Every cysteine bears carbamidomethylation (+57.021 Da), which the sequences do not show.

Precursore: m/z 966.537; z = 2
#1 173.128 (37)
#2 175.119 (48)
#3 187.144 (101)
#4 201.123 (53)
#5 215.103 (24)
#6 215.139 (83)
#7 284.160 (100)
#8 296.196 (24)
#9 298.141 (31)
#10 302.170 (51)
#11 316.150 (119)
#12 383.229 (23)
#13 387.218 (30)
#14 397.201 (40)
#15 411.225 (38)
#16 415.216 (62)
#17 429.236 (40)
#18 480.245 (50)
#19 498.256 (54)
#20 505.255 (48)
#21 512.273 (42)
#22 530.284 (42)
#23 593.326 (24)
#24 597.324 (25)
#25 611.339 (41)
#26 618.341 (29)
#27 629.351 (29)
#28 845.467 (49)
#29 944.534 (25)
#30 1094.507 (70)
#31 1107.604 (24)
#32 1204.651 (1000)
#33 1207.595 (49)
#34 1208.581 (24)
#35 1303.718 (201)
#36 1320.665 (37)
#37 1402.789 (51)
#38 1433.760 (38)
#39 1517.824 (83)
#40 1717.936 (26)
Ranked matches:
* TLSIDVVPYVNLIGCLR | 99%
Mods: only the fixed ones | Organism: Dreissena polymorpha
Annotation:
mz,ion
173.128,internal LS-CO
175.119,y1
187.144,a2
201.123,internal LS
215.103,internal DV
215.139,b2
284.160,b3-H2O
296.196,internal VVP
298.141,internal SID-H2O
302.170,b3
316.150,internal SID
411.225,internal DVVP
415.216,internal SIDV
429.236,internal LSID
505.255,y4
512.273,b5-H2O
530.284,b5
611.339,b6-H2O
618.341,y5
629.351,b6
845.467,y7
944.534,y8
1107.604,y9
1204.651,y10
1303.718,y11
1402.789,y12
1517.824,y13
1717.936,y15
Looks chimeric with: VISSILLLGNMVFQQDR, charge 2, m/z 967.03; its peaks: y9 1094.507, y10 1207.595, y11 1320.665, y12 1433.760

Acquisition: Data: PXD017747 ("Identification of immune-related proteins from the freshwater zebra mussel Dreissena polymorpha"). The sample derives from Dreissena polymorpha. Hemolymph centrifuged into hemocytes (Tri-reagent extraction) and plasma (acetone precipitation); short SDS-PAGE migration, single band, trypsin digestion; nanoLC C18 90 min gradient, Q Exactive HF data-dependent Top20, spectral counting. For digestion, trypsin was used. Instrument | Q Exactive HF.